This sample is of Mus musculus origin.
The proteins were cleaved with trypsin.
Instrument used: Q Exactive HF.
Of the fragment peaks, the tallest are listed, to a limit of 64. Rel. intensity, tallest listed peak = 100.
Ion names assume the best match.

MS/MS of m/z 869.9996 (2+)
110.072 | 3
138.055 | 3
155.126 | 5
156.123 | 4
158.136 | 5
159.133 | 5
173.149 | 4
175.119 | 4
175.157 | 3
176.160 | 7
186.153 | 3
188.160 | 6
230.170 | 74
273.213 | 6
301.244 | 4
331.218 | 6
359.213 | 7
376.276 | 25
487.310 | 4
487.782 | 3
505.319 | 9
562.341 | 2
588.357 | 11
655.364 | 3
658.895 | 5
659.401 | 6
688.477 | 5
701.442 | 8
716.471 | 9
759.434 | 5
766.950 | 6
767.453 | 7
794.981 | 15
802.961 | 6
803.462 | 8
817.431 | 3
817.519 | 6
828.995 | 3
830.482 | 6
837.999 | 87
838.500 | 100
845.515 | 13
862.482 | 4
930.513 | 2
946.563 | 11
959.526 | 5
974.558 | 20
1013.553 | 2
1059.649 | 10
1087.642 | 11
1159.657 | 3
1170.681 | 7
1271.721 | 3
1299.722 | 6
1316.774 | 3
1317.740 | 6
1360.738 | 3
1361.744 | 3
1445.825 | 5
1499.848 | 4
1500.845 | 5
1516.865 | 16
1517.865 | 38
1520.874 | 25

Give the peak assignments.
  838.500 prec-CH4SO(2+)+i
  837.999 prec-CH4SO(2+)
  230.170 cleaved tag
  376.276 y1
  974.558 b4
  845.515 b3
  588.357 y3-CH4SO
  1087.642 b5
  946.563 a4
  1059.649 a5
  716.471 b2
  505.319 y2
  701.442 y4-CH4SO
  359.213 b1
  1170.681 b6-CH4SO
  817.519 a3
  1299.722 b7-CH4SO
  331.218 a1
  830.482 y5-CH4SO
  688.477 a2
  959.526 y6-CH4SO
  487.310 y2-H2O
  487.782 b4(2+)

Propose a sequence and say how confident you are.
{"[TMT6plex]-EK[TMT6plex]EELM[Oxidation]EK[TMT6plex]": "high, 99%"}

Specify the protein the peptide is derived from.
Moesin (Msn, P26041), residues 343 to 350.

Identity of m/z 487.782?
m/z 487.782 corresponds to b4(2+), i.e. the first 4 residues (EKEE), charge 2+.